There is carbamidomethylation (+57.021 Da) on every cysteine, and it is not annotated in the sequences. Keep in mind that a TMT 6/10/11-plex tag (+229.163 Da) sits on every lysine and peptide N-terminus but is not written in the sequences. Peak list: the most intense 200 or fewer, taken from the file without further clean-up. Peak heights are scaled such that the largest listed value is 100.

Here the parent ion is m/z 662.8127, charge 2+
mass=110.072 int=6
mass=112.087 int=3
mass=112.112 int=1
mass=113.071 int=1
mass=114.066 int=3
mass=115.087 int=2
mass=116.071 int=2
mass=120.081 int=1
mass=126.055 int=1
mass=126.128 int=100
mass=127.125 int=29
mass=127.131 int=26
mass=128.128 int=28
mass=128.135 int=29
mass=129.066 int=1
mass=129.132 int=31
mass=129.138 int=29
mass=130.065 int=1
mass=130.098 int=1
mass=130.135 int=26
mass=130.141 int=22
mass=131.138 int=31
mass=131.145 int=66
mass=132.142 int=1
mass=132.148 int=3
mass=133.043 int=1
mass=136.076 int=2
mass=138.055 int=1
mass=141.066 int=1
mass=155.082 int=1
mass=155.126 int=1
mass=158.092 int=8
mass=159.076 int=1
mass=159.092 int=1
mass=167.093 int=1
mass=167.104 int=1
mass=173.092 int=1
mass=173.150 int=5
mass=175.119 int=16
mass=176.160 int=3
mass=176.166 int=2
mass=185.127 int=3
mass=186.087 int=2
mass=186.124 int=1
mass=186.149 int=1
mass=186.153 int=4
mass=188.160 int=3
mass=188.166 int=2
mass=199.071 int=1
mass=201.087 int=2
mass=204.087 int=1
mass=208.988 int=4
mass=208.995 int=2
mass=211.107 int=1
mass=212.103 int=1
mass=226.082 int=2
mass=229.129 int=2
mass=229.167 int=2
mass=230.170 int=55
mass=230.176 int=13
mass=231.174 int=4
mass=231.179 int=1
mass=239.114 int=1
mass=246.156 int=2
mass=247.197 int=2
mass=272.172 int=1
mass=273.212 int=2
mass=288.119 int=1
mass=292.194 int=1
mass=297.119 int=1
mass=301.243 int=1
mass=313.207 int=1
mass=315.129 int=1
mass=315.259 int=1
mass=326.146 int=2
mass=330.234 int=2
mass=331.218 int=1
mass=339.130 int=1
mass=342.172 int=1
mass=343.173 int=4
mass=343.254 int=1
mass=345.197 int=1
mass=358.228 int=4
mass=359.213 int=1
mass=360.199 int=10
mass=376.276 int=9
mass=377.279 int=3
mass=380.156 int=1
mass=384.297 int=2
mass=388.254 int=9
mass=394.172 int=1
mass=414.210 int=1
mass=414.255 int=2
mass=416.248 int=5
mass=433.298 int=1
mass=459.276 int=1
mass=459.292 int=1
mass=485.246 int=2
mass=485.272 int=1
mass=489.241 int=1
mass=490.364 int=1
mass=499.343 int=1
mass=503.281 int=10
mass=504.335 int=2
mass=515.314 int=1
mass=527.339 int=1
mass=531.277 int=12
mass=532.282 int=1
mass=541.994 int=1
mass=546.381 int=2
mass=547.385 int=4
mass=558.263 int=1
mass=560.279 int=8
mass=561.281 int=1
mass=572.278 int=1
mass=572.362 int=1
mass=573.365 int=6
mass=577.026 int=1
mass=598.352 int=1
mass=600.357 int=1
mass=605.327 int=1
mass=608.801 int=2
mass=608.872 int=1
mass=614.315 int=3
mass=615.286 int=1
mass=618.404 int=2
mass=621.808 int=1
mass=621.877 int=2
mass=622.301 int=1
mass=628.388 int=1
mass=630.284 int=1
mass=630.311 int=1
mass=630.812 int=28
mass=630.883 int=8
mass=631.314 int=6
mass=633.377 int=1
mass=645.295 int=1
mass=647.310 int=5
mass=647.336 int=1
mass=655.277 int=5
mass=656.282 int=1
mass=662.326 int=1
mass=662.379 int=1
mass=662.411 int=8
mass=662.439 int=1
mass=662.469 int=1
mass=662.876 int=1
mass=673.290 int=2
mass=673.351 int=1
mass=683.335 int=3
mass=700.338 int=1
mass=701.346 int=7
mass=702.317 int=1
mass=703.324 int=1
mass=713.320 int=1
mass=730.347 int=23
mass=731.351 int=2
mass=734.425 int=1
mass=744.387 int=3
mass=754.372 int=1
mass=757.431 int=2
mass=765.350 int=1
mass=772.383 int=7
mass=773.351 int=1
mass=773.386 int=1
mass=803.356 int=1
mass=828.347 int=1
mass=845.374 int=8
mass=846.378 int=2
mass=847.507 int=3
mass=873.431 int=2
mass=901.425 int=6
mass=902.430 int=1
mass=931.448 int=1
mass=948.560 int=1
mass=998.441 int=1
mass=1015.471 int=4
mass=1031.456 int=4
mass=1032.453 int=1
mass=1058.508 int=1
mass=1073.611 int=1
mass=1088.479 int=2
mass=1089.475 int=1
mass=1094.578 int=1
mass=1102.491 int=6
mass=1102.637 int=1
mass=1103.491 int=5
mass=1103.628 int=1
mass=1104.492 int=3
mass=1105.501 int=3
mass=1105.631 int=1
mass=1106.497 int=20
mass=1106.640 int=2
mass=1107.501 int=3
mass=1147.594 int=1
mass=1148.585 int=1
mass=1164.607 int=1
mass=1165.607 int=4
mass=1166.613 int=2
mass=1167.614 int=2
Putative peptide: WDM(+15.99)SAENAR, probability 99%
Modified residues: oxidation on M3 | Formula: C52[13C]4H86N15[15N]O19S | Precursor mass error: +2.1 ppm | Explained intensity: 70% | Protein: Tyrosine-protein kinase BAZ1B (BAZ1B, Q9UIG0) | Location: 1178-1186 | Protein's organism: Homo sapiens | Neutral mass: 1323.611 Da
Fragment matches: immonium R-NH3 = 112.087 | reporter ion = 126.128 | reporter ion = 127.125 | reporter ion = 127.131 | reporter ion = 128.128 | reporter ion = 128.135 | reporter ion = 129.132 | reporter ion = 129.138 | reporter ion = 130.135 | reporter ion = 130.141 | reporter ion = 131.138 | reporter ion = 131.145 | reporter ion iso1 = 132.142 | reporter ion iso1 = 132.148 | y1-NH3 = 158.092 | immonium W = 159.092 | y1 = 175.119 | y2-NH3 = 229.129 | cleaved tag = 230.170 | cleaved tag iso1 = 231.174 | y2 = 246.156 | internal-SAE = 288.119 | internal-AEN-H2O = 297.119 | internal-AEN = 315.129 | y3-NH3 = 343.173 | y3 = 360.199 | a1 = 388.254 | b1 = 416.248 | y4 = 489.241 | a2 = 503.281 | b2 = 531.277 | b2 iso1 = 532.282 | y5 = 560.279 | y5 iso1 = 561.281 | b3-CH4SO = 614.315 | y6-NH3 = 630.284 | precursor-CH4SO^2 = 630.812 | precursor-CH4SO^2 iso1 = 631.314 | y6 = 647.310 | b4-CH4SO = 701.346 | y7-CH4SO = 730.347 | y7-CH4SO iso1 = 731.351 | b4 = 765.350 | b5-CH4SO = 772.383 | b5-CH4SO iso1 = 773.386 | y8-CH4SO = 845.374 | y8-CH4SO iso1 = 846.378 | b6-CH4SO = 901.425 | b6-CH4SO iso1 = 902.430 | b7-CH4SO = 1015.471

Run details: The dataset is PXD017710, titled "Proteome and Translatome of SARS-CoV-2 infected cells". Sample from Homo sapiens. Methanol/chloroform precipitation, urea lysis, LysC/trypsin digestion, C18 SepPak desalting, TMT labelling, pooling, high-pH reversed-phase fractionation (8 fractions); Q Exactive HF. Cleavage enzyme: trypsin. For these measurements the instrument was Q Exactive HF and fragmentation was done by HCD.